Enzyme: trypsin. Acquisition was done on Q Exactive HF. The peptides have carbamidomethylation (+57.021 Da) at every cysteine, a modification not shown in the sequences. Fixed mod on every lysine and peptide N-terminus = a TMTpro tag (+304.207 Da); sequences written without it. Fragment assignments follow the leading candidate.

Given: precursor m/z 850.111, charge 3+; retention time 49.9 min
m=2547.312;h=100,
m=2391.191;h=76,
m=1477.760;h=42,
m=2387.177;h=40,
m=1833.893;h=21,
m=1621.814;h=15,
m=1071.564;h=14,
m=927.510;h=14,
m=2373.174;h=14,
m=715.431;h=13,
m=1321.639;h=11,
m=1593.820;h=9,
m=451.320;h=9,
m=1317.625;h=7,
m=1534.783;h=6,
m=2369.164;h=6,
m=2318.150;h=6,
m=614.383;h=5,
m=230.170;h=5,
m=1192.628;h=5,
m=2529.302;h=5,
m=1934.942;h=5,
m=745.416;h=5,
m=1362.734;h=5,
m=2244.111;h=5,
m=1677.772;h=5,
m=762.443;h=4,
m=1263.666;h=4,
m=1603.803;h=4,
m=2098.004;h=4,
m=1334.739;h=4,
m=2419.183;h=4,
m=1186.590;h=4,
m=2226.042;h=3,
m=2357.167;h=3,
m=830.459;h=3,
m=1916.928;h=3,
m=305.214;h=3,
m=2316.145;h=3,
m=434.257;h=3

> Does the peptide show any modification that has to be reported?
No reportable modification.

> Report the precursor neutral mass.
(m/z − 1.00728) × 3 = 2547.311 Da.

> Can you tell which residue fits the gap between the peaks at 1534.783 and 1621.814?
Taking the difference yields 87.031, in agreement with serine (S), residue mass 87.032.

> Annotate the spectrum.
y1 +K 451.320 | y2 +Y 614.383 | y3 +T 715.431 | y4 +D 830.459 | y5 +P 927.510 | y7 +GS 1071.564 | y8 +D 1186.590 | b1 +E 434.257 | b4 +TAR 762.443 | b8 1192.628 | b9 +A 1263.666 | b10 +V 1362.734 | b11 +D 1477.760 | b12 +G 1534.783 | b13 +S 1621.814 | b15 +PD 1833.893 | b16 +T 1934.942 | b17 +Y 2098.004 | b4-NH3 745.416 | b13-H2O 1603.803 | b16-H2O 1916.928 | a10 1334.739 | a13 1593.820 | cleaved tag 305.214

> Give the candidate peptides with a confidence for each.
ETARPGFEAVDGSPDTYK (0.99)

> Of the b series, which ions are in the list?
b1, b4, b8, b9, b10, b11, b12, b13, b15, b16 and b17.

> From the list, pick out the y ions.
y1, y2, y3, y4, y5, y7 and y8.

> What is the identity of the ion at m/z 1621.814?
What appears at m/z 1621.814 is b13, namely the first 13 residues (ETARPGFEAVDGS), charge 1+.

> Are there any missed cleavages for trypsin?
No missed cleavages.